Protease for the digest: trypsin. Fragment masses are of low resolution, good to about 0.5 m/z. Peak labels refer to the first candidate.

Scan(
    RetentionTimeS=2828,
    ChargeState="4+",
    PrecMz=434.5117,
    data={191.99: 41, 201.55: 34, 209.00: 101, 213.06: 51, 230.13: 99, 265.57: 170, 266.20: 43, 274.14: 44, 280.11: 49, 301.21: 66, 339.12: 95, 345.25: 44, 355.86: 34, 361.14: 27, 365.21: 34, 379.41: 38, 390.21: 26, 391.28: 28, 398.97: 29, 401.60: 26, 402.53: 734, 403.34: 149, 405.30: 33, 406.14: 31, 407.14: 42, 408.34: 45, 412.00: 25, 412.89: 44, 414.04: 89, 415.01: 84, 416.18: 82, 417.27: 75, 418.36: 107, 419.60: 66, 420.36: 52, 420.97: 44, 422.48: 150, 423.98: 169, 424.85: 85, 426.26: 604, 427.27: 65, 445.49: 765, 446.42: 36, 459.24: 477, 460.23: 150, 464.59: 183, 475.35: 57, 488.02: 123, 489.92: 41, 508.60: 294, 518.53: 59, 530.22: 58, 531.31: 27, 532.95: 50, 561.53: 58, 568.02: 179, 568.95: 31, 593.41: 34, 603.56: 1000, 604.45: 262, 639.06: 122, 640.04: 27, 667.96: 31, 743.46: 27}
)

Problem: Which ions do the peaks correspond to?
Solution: 274.14 y2 +VR; 345.25 y3 +A; 402.53 y4 +G; 459.24 y5 +G; 230.13 y5++; 530.22 y6 +A; 265.57 y6++; 508.60 y17+++; 213.06 b2 +VL; 568.02 b12++; 603.56 b13++ +A; 639.06 b14++ +A; 445.49 b9-H2O++; 426.26 b8++ or a4; 403.34 y4 isotope; 460.23 y5 isotope; 531.31 y6 isotope

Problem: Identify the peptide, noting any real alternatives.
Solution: VLLKPAVEGAGVAAGGAVR
Probability correct: 0.99